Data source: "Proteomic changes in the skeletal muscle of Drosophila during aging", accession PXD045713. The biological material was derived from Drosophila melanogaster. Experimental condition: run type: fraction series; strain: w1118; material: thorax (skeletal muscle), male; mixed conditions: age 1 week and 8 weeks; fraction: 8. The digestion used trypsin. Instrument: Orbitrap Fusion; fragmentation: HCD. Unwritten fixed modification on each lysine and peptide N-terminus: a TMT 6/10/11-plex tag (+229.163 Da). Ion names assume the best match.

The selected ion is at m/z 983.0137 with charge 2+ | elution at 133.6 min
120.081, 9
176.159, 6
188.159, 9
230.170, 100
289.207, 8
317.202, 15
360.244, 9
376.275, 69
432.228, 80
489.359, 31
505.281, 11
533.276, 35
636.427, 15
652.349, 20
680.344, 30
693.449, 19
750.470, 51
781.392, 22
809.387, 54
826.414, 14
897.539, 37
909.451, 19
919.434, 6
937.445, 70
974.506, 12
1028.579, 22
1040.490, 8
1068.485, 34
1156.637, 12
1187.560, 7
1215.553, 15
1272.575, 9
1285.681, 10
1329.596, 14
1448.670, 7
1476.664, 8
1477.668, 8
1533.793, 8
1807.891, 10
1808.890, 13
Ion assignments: 120.081 [immonium F], 230.170 [cleaved tag], 289.207 [a(1)], 317.202 [b(1)], 376.275 [y(1)], 432.228 [b(2)], 489.359 [y(2)], 505.281 [a(3)], 533.276 [b(3)], 636.427 [y(3)], 652.349 [a(4)], 680.344 [b(4)], 693.449 [y(4)], 750.470 [y(5)], 781.392 [a(5)], 809.387 [b(5)], 897.539 [y(6)], 909.451 [a(6)], 919.434 [b(6)-H2O], 937.445 [b(6)], 974.506 [precursor-NH3(2+)], 1028.579 [y(7)], 1040.490 [a(7)], 1068.485 [b(7)], 1156.637 [y(8)], 1187.560 [a(8)], 1215.553 [b(8)], 1272.575 [b(9)], 1285.681 [y(9)], 1329.596 [b(10)], 1448.670 [a(11)], 1476.664 [b(11)], 1477.668 [b(11) M+1], 1533.793 [y(11)]
Top hit: SDTFEQMFGGFLK
Reliability: very high
Mods: only the fixed ones; Molecular formula: C85[13C]8H139N17[15N]2O25S; Calculated monoisotopic mass: 1964.0119 Da; Precursor mass error: +0.5 ppm; Matched intensity: 93%; Bonds covered: 12 of 12; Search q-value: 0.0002; Precursor neutral mass: 1964.013 Da; Residues whose order the peaks leave open: none